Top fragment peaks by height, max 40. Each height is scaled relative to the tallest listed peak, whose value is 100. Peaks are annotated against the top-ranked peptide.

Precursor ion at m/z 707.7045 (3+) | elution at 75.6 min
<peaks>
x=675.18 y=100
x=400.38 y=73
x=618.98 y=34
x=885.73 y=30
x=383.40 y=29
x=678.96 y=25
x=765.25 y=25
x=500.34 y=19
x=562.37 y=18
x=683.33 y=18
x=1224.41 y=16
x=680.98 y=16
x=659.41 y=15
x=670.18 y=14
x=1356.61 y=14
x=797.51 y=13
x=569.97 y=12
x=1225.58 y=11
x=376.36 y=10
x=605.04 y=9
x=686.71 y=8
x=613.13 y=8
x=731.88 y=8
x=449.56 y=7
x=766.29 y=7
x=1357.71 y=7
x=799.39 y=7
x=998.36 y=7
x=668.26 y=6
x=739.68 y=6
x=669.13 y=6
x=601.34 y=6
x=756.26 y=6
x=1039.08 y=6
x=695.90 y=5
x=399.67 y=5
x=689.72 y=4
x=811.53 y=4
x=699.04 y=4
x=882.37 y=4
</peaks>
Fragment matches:
- 668.26: y6
- 765.25: y7
- 383.40: y7(2+)
- 618.98: y9(2+)
- 683.33: y10(2+)
- 739.68: y11(2+)
- 797.51: y12(2+)
- 569.97: y13(3+)
- 882.37: y14(2+)
- 756.26: b7
- 1356.61: b10
- 678.96: b10(2+)
- 811.53: b13(2+)
- 500.34: y4 or b9(2+)
- 670.18: b10-H2O(2+) or b10-NH3(2+)
- 766.29: y7 13C
- 1357.71: b10 13C
Call: [+42.0106]-SNNGLDIQDK[+229.1629]PPAPPMR, 99%
Calculated mass: 2120.0887 Da
Intensity explained: 39%
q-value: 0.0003
Organism: Homo sapiens
Precursor neutral mass: 2120.092 Da
Order taken from the database: S1-N3, D9-K10, P12-A13, P14-R17

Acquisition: organism=Homo sapiens. The protein sample was treated with trypsin for digestion. Fragmentation was carried out by CID, with Orbitrap Fusion as the instrument. Fragment masses are of low resolution, good to about 0.5 m/z.